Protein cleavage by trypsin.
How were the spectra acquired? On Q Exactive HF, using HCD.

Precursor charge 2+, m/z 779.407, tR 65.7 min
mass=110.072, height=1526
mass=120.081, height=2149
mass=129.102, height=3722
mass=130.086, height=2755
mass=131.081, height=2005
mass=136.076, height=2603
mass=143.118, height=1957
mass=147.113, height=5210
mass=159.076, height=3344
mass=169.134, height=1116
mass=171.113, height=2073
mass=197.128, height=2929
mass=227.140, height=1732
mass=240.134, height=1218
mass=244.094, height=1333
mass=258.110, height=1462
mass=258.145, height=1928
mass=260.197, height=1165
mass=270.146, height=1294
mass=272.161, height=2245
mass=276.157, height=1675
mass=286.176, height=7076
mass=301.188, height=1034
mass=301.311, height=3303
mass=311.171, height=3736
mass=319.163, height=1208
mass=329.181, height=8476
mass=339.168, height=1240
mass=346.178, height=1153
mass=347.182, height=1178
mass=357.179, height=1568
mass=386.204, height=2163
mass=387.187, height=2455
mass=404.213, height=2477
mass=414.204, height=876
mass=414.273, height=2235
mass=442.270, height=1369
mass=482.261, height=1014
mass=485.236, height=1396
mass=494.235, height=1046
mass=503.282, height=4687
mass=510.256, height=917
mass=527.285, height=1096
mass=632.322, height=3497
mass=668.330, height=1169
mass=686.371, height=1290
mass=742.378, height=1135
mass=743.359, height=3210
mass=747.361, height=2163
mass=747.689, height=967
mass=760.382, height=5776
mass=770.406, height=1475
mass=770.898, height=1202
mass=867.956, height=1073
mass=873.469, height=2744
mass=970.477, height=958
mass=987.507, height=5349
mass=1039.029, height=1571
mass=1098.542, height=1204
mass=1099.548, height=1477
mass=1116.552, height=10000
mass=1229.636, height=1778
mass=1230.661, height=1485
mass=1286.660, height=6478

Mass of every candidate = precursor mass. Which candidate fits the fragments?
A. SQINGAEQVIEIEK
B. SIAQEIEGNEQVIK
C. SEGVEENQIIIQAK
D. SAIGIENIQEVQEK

Answer: D (SAIGIENIQEVQEK). Match counts for b and y ions: 4 for A, 4 for B, 2 for C and 15 for D.

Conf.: 99%
Marked peaks: 1116.552 y9 | 329.181 b4 | 1286.660 y11 | 760.382 y6 | 987.507 y8 | 147.113 y1 | 503.282 y4 | 311.171 b4-H2O | 129.102 y1-H2O | 632.322 y5 | 159.076 b2 | 743.359 y6-NH3 | 130.086 y1-NH3 | 873.469 y7 | 404.213 y3 | 387.187 y3-NH3 | 272.161 b3 | 414.273 a5 | 386.204 y3-H2O | 171.113 int IG | 131.081 a2 | 143.118 int IG-CO | 258.145 y2-H2O | 1229.636 y10 | 276.157 y2 | 357.179 int IEN | 1099.548 y9-H2O 13C | 770.406 precursor-H2O++ | 258.110 int QE | 485.236 int ENIQ | 442.270 b5 | 244.094 int EN | 339.168 int IEN-H2O | 1098.542 y9-H2O | 770.898 precursor-NH3++ | 668.330 b7-NH3 | 742.378 y6-H2O | 301.188 a4 | 970.477 y8-NH3